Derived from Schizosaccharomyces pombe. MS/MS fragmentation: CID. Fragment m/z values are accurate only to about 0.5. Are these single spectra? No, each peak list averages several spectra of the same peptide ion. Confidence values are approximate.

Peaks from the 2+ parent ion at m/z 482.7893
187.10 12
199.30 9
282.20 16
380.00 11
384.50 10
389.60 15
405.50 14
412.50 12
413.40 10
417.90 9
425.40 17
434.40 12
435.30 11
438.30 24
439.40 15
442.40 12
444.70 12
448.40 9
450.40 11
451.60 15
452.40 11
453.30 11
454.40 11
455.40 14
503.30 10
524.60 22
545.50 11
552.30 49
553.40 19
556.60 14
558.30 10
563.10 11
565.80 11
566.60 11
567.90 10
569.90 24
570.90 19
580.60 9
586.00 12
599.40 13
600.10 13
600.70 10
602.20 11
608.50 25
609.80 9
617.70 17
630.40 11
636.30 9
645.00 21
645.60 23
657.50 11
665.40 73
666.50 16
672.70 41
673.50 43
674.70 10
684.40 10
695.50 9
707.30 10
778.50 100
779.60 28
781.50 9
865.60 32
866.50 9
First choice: VSIIYLEK
Chance of being right: 99%
Molecular formula: C46H77N9O13 | Calculated mass: 963.5641 Da | Source protein: Vacuolar morphogenesis protein 6 (vam6, O13955)
Assignments:
- y4, 552.30
- y5, 665.40
- y6, 778.50
- y7, 865.60
- b2, 187.10
- b3-H2O, 282.20
- y4+i, 553.40
- y5+i, 666.50
- y6+i, 779.60
- y7+i, 866.50